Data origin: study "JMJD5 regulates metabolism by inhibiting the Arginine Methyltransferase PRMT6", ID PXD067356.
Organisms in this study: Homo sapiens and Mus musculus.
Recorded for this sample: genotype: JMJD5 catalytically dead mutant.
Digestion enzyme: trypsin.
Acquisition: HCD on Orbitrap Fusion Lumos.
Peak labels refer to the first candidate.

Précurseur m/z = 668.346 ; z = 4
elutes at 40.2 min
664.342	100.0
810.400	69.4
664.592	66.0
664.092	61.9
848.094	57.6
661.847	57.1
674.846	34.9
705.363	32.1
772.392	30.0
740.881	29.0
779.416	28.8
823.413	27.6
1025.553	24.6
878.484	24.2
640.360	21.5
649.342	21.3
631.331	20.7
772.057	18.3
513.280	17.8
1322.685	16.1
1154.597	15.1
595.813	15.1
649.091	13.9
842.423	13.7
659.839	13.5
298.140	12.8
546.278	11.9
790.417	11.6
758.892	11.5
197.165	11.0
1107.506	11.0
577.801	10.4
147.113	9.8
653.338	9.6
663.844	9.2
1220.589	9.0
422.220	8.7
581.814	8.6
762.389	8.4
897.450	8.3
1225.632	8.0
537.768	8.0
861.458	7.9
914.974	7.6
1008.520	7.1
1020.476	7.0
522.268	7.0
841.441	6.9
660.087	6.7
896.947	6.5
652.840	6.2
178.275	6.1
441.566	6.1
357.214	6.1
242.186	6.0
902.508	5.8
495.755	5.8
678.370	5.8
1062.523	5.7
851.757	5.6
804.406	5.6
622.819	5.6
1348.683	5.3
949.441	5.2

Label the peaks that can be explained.
- y1, 147.113
- y5, 522.268
- y6, 678.370
- y7, 779.416
- y8, 878.484
- y9, 1025.553
- y9(2+), 513.280
- y10, 1154.597
- y10(2+), 577.801
- y11, 1225.632
- y12, 1322.685
- y12(2+), 661.847
- y12(3+), 441.566
- y13(2+), 705.363
- y14(2+), 740.881
- y15(2+), 790.417
- y21(3+), 772.057
- y22(3+), 810.400
- y23(3+), 848.094
- b2, 242.186
- b3, 357.214
- b7(2+), 422.220
- b8(2+), 495.755
- b9(2+), 546.278
- b10(2+), 595.813
- b11(2+), 631.331
- b12, 1348.683
- b12(2+), 674.846
- b14(2+), 758.892
- b15(2+), 823.413
- b16(2+), 896.947
- y7-NH3, 762.389
- y8-NH3, 861.458
- y9-NH3, 1008.520
- y12-H2O(2+), 652.840
- y12-NH3(2+), 653.338
- b9-NH3(2+), 537.768
- b11-NH3(2+), 622.819
- parent-H2O(4+), 663.844
- parent-NH3(4+), 664.092
- internal PAE, 298.140
- parent-NH3(4+)+i, 664.342
- parent-NH3(4+)+2i, 664.592
- y21(3+)+i, 772.392
- b16(2+)+i, 897.450

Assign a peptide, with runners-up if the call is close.
KIDSQRDFTVASPAEFVTRFGGNK
Certainty: near certain, 99%

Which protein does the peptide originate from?
Acetyl-CoA carboxylase 1 (ACACA, Q13085, Homo sapiens), residues 93 to 116 (shared; other genes: 1).

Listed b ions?
b2, b3, b7, b8, b9, b10, b11, b12, b14, b15 and b16.

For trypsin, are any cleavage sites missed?
missed=3; after K1, R6 and R19.